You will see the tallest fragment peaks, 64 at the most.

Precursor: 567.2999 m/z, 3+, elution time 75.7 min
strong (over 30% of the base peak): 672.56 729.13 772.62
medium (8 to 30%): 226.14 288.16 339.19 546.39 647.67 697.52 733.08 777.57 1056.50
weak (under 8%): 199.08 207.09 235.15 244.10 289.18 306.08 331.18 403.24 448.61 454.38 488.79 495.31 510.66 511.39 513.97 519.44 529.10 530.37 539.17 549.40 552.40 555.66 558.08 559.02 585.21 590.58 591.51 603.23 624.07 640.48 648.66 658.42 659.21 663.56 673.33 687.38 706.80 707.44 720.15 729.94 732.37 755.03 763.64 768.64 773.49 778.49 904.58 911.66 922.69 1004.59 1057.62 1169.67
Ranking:
1. (+57.02)-VSLPGITEKDAEDIR (fairly high)
Chemical formula: C72H122N20O27 | Calculated monoisotopic mass: 1698.8788 Da | Matched intensity: 58% | Bond coverage: 6 of 14 | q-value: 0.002 | Protein match: Pyruvate kinase (pyk, Q99TG5) | Neutral mass: 1698.878 Da
Matched peaks: {"226.14": "b2-H2O", "244.10": "b2", "288.16": "y2", "339.19": "b3-H2O", "454.38": "b4", "549.40": "b10^2+", "672.56": "y12^2+", "697.52": "a7 or b13-H2O^2+", "706.80": "b13^2+", "729.13": "y13^2+", "772.62": "y14^2+"}

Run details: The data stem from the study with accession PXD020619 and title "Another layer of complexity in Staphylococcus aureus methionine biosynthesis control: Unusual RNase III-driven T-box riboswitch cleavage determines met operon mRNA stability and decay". Sample from Staphylococcus aureus subsp. aureus str. Newman. Recorded for this sample: strain: Newman; material: cells; medium: chemically defined medium without methionine; treatment: methionine addition after methionine deprivation; dose: 10 mM methionine; time: 240 min after methionine addition; method: Orbitrap Elite, label-free. Proteolysis: trypsin. Fragment ions were generated by CID. Fragments were measured at unit resolution, so match them within 0.5 m/z.